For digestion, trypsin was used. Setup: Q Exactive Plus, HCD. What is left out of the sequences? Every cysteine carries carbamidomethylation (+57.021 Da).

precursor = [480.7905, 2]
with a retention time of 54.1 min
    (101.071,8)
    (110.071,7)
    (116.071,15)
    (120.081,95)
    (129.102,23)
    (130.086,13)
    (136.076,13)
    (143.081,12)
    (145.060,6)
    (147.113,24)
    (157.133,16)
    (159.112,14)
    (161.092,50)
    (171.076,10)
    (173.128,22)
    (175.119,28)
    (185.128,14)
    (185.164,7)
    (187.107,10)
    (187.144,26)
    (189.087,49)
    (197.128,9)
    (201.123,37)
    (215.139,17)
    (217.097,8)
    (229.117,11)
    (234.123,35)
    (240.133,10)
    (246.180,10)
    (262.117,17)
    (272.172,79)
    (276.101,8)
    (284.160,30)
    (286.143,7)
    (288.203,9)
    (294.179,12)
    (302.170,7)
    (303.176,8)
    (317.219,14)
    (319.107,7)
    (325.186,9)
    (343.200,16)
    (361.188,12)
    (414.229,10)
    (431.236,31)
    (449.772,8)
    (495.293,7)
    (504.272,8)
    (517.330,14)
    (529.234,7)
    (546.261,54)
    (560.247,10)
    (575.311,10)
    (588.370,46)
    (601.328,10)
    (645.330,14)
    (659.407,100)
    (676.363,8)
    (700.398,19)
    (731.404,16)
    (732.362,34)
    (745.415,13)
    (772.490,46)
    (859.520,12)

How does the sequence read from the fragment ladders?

Precursor: m/z 480.7905; charge: 2+; neutral mass: 959.566 Da.

Here is the y series, read from the C-terminus and starting from water plus a proton (19.018):
y1 147.113: +128.095 = K
y2 246.180: +99.067 = V
y3 317.219: +71.039 = A
y5 517.330: +200.111 = a gap that fits L/I + S, or T + V (order open)
y6 588.370: +71.040 = A
y7 659.407: +71.037 = A
y8 772.490: +113.083 = L/I
y9 859.520: +87.030 = S
Interval from the last y ion to the full peptide (MH+): 101.05 = T

The b series is read from the N-terminus and starts from a proton (1.007):
b2 189.087: +188.080 = a gap that fits G + M, or S + T (order open)
b3 302.170: +113.083 = L/I

Putting the steps together: TSLAA[gap 200.111]AVK. This is not a full sequence. Mass does not tell L from I, so L stands for either.

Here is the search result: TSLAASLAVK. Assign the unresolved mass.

SL accounts for the 200.111 gap (calc. 200.116).
Peptide mass: 959.565 Da (calculated).

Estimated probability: 99%
Matched peaks: 147.113 -> y1 +K, 246.180 -> y2 +V, 317.219 -> y3 +A, 517.330 -> y5 +SL, 588.370 -> y6 +A, 659.407 -> y7 +A, 772.490 -> y8 +L, 859.520 -> y9 +S, 189.087 -> b2 +TS, 302.170 -> b3 +L, 129.102 -> y1-H2O, 130.086 -> y1-NH3, 171.076 -> b2-H2O, 284.160 -> b3-H2O, 161.092 -> a2, 343.200 -> SLAA internal